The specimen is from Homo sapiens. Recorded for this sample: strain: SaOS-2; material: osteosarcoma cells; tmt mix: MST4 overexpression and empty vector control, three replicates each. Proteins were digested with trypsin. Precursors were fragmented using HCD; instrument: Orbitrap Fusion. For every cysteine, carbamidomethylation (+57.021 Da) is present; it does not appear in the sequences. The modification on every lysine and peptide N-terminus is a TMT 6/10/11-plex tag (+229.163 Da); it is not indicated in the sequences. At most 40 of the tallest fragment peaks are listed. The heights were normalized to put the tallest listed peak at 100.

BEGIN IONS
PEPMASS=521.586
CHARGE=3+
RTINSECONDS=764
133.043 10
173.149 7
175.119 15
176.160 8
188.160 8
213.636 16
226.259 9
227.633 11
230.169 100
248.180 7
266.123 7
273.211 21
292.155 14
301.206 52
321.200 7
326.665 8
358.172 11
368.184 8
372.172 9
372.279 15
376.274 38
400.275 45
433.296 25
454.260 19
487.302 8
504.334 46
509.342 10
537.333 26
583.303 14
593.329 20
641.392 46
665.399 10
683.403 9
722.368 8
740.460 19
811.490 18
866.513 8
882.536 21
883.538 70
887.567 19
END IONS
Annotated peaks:
133.043,immonium C(cam)
230.169,whole tag
273.211,a1
301.206,b1
376.274,y1
433.296,y2
593.329,y3
722.368,y4
Call: AHECNECGK
Match confidence: 99%
Alternatives: none
Modified residues: only the fixed ones
Elemental formula: C57[13C]8H105N17[15N]2O21S2
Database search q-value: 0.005
Protein: Zinc finger protein 655 (ZNF655, Q8N720)
Position in protein: 407-415
Species: Homo sapiens
Residues whose order the peaks leave open: H2-N5